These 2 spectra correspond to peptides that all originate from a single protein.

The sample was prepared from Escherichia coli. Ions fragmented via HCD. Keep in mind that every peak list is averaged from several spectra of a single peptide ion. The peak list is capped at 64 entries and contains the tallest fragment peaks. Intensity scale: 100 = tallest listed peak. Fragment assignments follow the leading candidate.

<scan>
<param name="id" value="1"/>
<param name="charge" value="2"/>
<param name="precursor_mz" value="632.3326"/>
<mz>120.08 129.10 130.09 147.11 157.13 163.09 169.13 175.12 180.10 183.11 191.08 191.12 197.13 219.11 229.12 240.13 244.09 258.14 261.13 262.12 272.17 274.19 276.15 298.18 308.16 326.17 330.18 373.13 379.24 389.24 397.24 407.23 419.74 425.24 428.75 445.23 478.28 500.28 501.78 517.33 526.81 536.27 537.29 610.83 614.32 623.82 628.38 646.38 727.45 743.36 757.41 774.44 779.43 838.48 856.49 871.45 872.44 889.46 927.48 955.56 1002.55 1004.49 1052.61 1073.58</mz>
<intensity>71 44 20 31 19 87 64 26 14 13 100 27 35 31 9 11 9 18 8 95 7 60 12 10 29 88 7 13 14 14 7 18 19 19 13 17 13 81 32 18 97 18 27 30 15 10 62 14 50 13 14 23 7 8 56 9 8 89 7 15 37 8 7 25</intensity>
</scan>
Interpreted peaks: 120.08 (immonium F), 129.10 (y1-H2O), 130.09 (y1-NH3), 147.11 (y1), 163.09 (a1), 191.08 (b1), 229.12 (internal ID), 244.09 (internal DQ), 258.14 (y2-H2O), 262.12 (b2), 276.15 (y2), 373.13 (internal DQE), 389.24 (y3), 445.23 (y7(2+)), 501.78 (y8(2+)), 517.33 (y4), 537.29 (y9(2+)), 623.82 (p-NH3(2+)), 646.38 (y5), 757.41 (y6-NH3), 774.44 (y6), 871.45 (y7-H2O), 872.44 (y7-NH3), 889.46 (y7), 1002.55 (y8), 1073.58 (y9)
Proposed peptide: [+43.0058]-FAIDQEKLEK (secure, 99%)

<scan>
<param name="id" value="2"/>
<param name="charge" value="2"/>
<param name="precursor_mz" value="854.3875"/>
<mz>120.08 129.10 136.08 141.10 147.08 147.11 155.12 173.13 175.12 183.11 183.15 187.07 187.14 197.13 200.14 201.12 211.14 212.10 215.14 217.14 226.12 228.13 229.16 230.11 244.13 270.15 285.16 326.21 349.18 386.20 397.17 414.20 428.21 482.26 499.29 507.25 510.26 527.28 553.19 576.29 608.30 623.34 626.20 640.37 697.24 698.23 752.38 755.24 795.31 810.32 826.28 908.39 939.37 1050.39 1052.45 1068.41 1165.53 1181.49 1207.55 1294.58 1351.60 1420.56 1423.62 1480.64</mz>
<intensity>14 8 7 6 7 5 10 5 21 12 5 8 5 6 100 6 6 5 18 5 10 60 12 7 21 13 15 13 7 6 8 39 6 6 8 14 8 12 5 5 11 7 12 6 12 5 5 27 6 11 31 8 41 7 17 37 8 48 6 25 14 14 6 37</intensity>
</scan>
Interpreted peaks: 175.12 (y1), 187.07 (internal GE), 200.14 (a2), 228.13 (b2), 285.16 (b3), 386.20 (a4), 397.17 (b4-NH3), 414.20 (b4), 499.29 (a5), 510.26 (b5-NH3), 527.28 (b5), 623.34 (b6-NH3), 640.37 (b6), 698.23 (y3), 752.38 (b7-NH3), 755.24 (y4), 826.28 (y5), 939.37 (y6), 1050.39 (y7-H2O), 1068.41 (y7), 1181.49 (y8), 1294.58 (y9), 1423.62 (y10), 1480.64 (y11)
Proposed peptide: NIGEILELAGC[+305.0682]DR (secure, 99%)

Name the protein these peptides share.
Transaldolase B (talB, P0A870).

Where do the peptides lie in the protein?
NIGEILELAGCDR (229-241), FAIDQEKLEK (302-311).

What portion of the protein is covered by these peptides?
23 of 317 amino acid residues (7%).